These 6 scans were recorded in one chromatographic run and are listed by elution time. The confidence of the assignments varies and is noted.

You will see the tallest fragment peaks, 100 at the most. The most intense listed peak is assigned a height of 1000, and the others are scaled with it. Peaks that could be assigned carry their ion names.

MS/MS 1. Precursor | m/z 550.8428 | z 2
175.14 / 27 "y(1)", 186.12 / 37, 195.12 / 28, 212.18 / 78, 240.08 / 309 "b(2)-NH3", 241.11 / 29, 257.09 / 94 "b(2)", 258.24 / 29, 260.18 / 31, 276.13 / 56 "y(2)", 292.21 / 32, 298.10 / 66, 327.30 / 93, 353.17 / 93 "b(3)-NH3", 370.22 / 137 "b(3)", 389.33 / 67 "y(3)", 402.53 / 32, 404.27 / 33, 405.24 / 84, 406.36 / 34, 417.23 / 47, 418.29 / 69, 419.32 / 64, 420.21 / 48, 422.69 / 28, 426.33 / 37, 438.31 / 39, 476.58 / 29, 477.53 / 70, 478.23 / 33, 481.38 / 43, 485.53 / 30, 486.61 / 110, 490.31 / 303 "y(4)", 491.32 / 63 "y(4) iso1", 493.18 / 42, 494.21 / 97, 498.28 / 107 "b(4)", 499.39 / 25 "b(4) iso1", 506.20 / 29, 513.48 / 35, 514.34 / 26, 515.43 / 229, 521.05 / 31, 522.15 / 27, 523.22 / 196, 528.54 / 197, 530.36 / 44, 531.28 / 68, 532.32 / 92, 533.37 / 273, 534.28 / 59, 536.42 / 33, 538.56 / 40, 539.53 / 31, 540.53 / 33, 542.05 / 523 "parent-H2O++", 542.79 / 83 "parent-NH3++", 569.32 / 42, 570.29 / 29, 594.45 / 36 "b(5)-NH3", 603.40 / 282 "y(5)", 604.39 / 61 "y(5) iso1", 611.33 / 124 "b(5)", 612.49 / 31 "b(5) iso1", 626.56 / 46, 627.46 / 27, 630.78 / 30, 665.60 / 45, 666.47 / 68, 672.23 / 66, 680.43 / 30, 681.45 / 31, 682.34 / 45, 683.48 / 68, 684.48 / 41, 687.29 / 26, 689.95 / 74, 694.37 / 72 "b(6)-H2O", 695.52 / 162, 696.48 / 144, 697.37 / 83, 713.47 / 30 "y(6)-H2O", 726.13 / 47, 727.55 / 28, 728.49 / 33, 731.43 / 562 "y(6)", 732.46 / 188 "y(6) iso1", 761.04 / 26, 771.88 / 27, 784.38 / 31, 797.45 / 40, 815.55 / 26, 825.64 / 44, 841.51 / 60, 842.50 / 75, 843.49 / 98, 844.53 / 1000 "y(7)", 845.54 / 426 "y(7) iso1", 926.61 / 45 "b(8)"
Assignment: (cam)-AKLQITLTR [50%] / AK(cam)LQITLTR [20%] / something else [30%]

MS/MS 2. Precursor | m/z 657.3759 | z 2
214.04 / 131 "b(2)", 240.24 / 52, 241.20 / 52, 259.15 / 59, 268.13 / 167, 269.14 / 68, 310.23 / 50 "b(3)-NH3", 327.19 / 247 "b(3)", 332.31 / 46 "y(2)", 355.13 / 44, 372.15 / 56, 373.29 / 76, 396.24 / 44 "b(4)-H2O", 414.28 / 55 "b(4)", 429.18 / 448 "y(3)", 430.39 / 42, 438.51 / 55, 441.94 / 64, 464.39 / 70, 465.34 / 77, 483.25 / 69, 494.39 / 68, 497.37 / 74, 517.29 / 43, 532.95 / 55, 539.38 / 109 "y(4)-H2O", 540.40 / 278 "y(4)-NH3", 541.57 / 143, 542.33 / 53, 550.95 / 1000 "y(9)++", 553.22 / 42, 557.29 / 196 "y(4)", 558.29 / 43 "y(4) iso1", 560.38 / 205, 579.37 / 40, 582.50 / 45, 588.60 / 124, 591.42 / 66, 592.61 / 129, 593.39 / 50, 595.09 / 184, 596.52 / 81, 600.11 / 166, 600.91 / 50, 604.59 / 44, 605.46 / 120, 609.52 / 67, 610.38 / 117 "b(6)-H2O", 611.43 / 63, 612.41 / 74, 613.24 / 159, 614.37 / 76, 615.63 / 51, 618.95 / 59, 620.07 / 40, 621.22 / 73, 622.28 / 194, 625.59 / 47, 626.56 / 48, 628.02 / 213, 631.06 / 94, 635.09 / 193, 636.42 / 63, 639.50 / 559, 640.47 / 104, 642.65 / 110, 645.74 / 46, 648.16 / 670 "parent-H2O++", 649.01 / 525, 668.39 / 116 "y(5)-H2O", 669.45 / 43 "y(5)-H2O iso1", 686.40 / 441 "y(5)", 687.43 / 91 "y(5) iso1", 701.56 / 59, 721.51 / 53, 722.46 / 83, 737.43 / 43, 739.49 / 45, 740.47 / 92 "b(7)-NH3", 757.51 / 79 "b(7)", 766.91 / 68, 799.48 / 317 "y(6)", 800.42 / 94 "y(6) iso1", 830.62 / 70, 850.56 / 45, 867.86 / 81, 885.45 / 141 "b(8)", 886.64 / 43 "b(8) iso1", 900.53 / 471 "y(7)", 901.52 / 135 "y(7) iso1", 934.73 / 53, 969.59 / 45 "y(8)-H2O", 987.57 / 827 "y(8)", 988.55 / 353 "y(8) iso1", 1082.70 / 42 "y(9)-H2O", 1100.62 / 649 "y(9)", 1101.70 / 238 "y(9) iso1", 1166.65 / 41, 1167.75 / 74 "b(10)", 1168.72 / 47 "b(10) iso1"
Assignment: NVLSTLEQPK(cam)K [85%] / something else [15%]

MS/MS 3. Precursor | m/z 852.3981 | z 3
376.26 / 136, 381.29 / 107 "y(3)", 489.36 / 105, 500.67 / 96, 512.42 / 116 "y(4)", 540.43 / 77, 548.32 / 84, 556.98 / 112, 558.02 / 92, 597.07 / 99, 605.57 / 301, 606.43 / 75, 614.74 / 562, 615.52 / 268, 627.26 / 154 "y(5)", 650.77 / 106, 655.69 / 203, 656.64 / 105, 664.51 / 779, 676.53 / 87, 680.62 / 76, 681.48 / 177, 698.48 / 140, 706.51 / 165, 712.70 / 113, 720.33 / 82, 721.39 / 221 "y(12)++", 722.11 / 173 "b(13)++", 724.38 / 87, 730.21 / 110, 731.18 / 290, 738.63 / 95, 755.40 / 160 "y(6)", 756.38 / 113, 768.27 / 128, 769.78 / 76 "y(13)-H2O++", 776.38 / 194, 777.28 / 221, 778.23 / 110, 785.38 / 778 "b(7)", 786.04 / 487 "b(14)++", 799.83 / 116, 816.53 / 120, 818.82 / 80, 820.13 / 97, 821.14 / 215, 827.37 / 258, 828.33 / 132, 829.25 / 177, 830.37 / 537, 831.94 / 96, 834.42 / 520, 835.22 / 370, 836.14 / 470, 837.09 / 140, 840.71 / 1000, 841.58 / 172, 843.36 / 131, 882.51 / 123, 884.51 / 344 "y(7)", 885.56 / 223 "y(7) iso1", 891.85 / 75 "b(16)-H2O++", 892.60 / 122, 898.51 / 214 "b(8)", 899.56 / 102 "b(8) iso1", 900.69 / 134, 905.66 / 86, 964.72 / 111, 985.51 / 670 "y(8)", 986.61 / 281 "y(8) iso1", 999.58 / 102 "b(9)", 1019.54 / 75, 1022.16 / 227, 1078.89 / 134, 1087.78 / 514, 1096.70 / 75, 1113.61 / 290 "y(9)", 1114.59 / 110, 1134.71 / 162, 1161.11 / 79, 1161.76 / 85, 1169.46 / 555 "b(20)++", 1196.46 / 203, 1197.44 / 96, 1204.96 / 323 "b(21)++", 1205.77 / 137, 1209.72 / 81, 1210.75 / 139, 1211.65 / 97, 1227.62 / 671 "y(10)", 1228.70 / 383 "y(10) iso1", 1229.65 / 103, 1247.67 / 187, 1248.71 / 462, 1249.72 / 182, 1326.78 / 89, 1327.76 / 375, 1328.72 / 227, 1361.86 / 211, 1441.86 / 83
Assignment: KMGHMTVLTN(deam)DVNQTEQDMYAK [80%] / KMGHMTVLTNDVNQTEQDMYAK via the M+1 peak [10%]

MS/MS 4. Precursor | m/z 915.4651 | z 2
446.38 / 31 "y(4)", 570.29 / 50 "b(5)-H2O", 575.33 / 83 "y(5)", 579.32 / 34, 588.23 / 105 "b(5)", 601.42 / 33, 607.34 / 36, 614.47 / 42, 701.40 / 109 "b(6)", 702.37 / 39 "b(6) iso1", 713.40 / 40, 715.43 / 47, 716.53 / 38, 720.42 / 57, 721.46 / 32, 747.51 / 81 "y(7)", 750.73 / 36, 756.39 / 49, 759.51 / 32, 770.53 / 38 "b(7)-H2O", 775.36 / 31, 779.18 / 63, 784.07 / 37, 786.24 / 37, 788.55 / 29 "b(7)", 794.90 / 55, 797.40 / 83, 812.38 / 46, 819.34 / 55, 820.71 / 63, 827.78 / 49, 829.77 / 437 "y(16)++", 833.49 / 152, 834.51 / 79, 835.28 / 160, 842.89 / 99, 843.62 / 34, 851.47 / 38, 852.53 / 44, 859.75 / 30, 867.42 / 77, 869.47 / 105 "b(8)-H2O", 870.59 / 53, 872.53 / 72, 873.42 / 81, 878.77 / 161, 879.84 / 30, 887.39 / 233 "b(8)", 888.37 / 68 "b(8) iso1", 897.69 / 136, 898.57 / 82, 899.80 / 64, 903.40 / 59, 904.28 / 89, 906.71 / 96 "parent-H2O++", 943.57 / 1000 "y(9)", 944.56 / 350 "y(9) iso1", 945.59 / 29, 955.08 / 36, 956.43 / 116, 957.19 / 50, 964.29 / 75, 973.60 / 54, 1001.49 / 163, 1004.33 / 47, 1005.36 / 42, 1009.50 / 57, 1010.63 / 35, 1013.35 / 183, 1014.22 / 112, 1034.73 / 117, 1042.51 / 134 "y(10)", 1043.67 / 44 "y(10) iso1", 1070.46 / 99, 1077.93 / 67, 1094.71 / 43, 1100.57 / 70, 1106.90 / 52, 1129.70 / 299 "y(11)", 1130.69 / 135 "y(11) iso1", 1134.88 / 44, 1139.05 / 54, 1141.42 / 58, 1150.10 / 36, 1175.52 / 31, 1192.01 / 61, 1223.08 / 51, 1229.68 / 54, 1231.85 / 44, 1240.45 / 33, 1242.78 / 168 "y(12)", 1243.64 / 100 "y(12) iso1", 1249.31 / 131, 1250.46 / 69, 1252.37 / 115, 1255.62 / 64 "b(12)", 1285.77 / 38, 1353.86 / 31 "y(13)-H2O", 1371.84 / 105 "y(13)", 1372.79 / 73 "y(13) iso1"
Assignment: (cam)-DTGKEISVPVGDETLGR [50%] / D(cam)TGKEISVPVGDETLGR [20%] / something else [30%]

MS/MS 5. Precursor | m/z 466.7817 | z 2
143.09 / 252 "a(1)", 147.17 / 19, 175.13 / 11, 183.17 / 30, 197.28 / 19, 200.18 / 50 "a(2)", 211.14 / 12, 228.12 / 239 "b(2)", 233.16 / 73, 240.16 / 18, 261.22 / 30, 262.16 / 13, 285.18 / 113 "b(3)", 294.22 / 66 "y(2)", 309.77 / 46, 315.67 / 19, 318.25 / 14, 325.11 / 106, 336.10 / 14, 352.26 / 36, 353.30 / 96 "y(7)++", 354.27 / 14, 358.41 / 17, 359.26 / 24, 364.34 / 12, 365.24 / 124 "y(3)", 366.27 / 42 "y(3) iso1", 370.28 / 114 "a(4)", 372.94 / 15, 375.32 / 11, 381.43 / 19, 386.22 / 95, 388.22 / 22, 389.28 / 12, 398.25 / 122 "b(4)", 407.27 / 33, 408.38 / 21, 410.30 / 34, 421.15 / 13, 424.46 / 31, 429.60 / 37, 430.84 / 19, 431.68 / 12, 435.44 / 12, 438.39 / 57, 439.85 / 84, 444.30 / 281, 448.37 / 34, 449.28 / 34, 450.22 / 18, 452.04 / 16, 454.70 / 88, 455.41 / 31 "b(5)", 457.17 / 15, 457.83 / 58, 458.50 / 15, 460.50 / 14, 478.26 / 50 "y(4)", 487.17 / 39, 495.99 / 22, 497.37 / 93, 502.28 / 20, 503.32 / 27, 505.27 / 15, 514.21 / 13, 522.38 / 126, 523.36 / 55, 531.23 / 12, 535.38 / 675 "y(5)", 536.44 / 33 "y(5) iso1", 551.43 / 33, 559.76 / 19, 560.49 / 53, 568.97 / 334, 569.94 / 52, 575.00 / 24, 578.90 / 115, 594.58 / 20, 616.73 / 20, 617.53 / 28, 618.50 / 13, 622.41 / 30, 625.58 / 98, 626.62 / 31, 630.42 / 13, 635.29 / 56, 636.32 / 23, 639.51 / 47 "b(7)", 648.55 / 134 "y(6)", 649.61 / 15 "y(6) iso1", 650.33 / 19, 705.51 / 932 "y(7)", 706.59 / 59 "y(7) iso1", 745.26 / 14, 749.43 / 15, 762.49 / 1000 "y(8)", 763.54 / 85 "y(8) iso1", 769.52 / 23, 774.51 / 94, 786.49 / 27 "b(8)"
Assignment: (cam)-IGGIGLAFK [80%] / something else [20%]

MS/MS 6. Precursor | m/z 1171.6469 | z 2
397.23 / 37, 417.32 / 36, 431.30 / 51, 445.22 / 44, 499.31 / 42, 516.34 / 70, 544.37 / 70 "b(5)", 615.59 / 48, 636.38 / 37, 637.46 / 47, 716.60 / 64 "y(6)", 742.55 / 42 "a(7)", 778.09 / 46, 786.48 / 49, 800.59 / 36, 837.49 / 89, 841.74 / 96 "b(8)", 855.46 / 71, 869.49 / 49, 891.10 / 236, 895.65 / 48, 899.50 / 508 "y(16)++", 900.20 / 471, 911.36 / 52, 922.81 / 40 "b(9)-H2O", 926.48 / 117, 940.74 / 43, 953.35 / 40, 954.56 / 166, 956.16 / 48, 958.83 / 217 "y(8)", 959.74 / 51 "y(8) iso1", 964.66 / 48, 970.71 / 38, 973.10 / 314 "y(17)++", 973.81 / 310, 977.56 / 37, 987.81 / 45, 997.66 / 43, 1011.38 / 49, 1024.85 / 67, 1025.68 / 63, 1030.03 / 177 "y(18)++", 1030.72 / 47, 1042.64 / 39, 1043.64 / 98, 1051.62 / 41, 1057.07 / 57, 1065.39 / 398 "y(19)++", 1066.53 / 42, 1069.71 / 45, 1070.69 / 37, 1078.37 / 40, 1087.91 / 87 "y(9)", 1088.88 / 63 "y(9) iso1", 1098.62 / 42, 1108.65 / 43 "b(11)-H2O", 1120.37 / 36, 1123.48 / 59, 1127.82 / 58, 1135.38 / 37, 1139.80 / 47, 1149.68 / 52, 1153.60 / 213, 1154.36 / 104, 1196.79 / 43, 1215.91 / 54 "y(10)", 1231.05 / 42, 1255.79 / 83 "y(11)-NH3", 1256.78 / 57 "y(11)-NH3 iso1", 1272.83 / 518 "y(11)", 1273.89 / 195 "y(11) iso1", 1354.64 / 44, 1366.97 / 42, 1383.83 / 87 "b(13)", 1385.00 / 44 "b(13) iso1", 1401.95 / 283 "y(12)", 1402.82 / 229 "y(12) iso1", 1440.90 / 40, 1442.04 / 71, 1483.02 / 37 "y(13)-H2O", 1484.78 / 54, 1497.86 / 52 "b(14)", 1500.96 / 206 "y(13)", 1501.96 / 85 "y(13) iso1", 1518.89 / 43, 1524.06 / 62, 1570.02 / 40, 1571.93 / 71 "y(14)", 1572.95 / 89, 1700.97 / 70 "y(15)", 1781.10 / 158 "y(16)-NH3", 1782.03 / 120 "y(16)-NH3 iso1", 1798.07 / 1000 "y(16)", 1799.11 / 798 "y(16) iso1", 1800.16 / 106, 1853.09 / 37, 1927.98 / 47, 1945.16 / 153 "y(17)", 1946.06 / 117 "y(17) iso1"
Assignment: IVALFPEAVEGQENQLLNTKK via the M+1 peak [99%]

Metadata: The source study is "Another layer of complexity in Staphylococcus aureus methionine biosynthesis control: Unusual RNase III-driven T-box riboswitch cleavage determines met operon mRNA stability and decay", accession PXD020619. The sample material stems from Staphylococcus aureus subsp. aureus str. Newman. Experimental condition: strain: Newman; material: cells; medium: chemically defined medium without methionine; treatment: methionine addition after methionine deprivation; dose: 10 mM methionine; time: 240 min after methionine addition; method: Orbitrap Elite, label-free. The digestion used trypsin. Ion dissociation was performed by CID. The fragment scans are low resolution (about ±0.5 m/z).